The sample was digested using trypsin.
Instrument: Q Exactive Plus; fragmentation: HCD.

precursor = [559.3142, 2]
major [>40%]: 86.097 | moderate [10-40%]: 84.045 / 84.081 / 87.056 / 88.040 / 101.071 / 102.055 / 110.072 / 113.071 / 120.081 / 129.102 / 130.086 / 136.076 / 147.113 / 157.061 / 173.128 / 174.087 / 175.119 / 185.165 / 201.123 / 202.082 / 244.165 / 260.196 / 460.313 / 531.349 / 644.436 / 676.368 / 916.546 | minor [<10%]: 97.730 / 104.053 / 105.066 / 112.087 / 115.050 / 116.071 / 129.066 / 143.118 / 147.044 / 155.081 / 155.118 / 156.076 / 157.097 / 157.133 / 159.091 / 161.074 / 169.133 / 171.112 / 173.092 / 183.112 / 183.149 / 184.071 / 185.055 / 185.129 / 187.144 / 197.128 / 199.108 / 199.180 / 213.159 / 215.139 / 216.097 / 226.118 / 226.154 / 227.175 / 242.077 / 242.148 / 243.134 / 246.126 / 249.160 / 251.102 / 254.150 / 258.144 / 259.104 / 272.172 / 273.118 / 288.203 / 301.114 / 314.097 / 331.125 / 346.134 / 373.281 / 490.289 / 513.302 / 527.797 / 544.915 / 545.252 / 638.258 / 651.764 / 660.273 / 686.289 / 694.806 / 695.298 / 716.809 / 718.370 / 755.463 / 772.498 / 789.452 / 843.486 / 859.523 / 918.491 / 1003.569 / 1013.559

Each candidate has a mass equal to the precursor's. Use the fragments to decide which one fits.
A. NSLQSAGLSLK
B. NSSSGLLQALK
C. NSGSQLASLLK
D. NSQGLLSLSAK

NSGSQLASLLK, labeled C.

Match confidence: 99%
Assigned peaks:
mz,ion
84.045,immonium Q-NH3
84.081,immonium K-NH3
86.097,immonium L/I
87.056,a1
101.071,immonium Q
129.102,y1-H2O
130.086,y1-NH3
147.113,y1
174.087,a2
184.071,b2-H2O
185.055,b2-NH3
202.082,b2
242.077,b3-NH3
259.104,b3
260.196,y2
273.118,internal GSQ
346.134,b4
373.281,y3
460.313,y4
531.349,y5
644.436,y6
755.463,y7-NH3
772.498,y7
859.523,y8
916.546,y9
1003.569,y10
Apparently also in the isolation window: SNELWTEIK (2+), giving b3 331.125, y4 490.289, y5 676.368, y6 789.452, y7 918.491